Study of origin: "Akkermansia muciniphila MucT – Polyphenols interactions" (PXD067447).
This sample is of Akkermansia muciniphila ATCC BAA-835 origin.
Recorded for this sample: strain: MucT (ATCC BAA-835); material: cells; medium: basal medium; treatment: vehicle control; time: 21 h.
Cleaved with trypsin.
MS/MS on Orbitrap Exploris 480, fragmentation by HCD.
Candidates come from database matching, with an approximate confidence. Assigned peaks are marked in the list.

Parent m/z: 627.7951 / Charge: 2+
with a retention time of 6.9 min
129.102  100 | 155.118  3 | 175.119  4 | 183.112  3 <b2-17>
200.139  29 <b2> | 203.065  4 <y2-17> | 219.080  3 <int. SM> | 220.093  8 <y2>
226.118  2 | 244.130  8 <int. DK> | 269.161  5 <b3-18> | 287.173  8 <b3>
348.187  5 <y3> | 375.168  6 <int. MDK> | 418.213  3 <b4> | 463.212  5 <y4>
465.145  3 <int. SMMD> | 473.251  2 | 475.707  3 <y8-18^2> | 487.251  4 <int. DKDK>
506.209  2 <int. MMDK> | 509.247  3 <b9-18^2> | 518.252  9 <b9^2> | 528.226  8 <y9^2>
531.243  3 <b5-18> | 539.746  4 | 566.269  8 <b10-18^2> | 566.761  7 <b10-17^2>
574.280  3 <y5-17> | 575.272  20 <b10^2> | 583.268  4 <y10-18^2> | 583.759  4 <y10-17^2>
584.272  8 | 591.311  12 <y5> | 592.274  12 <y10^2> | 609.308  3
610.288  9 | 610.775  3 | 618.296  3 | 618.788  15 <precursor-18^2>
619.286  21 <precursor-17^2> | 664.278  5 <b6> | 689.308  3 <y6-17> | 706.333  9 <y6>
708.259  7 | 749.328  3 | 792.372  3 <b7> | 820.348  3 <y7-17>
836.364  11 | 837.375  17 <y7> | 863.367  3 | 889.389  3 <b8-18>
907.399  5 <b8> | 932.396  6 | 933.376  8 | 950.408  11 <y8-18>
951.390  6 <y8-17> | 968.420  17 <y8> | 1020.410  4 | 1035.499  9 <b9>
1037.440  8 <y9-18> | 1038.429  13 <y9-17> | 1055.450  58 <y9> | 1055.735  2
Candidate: AKSMMDKDKNS (very high, 99%)
Molecular formula: C49H87N15O19S2
Calculated monoisotopic mass: 1253.5744 Da
Matched intensity: 68%
Bond coverage: 10 of 10
From protein: Uncharacterized protein (Amuc_0883, B2UQI1)
Protein positions: 52-62
Organism: Akkermansia muciniphila
Measured neutral mass: 1253.576 Da
Residues the ladder does not order: none